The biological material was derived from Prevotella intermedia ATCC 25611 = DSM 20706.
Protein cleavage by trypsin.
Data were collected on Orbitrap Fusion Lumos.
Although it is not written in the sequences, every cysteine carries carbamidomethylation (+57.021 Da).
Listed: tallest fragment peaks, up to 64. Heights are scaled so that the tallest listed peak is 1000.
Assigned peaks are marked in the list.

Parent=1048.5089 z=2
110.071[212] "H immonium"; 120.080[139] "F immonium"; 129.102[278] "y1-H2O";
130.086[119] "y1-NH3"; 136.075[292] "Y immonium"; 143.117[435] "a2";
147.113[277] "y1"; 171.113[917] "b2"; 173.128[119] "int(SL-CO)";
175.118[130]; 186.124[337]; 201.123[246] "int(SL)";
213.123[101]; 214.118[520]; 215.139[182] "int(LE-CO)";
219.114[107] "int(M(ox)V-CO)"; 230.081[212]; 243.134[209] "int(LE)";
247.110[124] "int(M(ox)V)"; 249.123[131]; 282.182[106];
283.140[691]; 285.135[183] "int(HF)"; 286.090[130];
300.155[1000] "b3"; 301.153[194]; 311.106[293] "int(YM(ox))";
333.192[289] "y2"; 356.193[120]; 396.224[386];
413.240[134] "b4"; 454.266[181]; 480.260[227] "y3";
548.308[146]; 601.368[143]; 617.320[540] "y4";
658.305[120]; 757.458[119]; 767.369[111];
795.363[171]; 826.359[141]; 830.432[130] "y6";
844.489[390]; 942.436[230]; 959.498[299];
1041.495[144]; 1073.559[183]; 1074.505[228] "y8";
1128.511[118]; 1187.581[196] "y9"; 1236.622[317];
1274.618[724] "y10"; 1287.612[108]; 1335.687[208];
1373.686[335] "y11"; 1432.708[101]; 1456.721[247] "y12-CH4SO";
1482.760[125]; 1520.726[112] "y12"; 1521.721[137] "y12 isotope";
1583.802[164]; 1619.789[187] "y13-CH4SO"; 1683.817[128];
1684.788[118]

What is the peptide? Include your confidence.
GLEIYM(ox)VSLDENVHFWK, probability 99%
Probable second peptide in the scan: NVSIVTFVYNDSGVQQVVK (2+, m/z 1048.55): b2 214.12, b3 301.15, y5 601.37, y7 757.46, y8 844.49, y10 1073.56, y11 1236.62, y12 1335.69, y13 1482.76, y14 1583.80